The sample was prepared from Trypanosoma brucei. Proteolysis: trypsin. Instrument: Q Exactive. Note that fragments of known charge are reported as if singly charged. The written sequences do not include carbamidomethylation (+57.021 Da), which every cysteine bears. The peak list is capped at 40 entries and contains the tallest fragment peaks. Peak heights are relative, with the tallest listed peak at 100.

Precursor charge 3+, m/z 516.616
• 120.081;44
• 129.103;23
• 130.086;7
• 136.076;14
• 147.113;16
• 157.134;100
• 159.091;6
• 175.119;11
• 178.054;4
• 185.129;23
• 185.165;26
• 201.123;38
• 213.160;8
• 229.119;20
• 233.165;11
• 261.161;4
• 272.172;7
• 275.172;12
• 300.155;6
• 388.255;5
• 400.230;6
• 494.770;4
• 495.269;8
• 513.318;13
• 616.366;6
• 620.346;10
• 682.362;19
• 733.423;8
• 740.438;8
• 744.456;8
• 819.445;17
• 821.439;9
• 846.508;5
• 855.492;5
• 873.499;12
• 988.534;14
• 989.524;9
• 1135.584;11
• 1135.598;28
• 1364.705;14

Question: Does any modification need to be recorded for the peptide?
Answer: Yes. Modification(s): deamidation on N6.

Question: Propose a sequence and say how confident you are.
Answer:
* AIDLFN[Deamidated]EKEVLGAK | 99%

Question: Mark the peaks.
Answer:
m/z 120.081: imm. F
m/z 129.103: y1-H2O
m/z 130.086: y1-NH3
m/z 147.113: y1
m/z 157.134: a2
m/z 185.129: b2
m/z 185.165: int VL-CO
m/z 201.123: y2-NH3
m/z 213.160: int VL
m/z 229.119: int ID
m/z 233.165: int LF-CO
m/z 261.161: int LF
m/z 275.172: y3
m/z 300.155: b3
m/z 388.255: y4
m/z 494.770: y9^2
m/z 616.366: y6
m/z 682.362: y12^2
m/z 744.456: y7
m/z 855.492: y8-H2O
m/z 873.499: y8
m/z 988.534: y9
m/z 1135.598: y10

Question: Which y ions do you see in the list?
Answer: y1, y3, y4, y6, y7, y8, y9, y10 and y12.

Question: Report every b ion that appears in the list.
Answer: b2 and b3.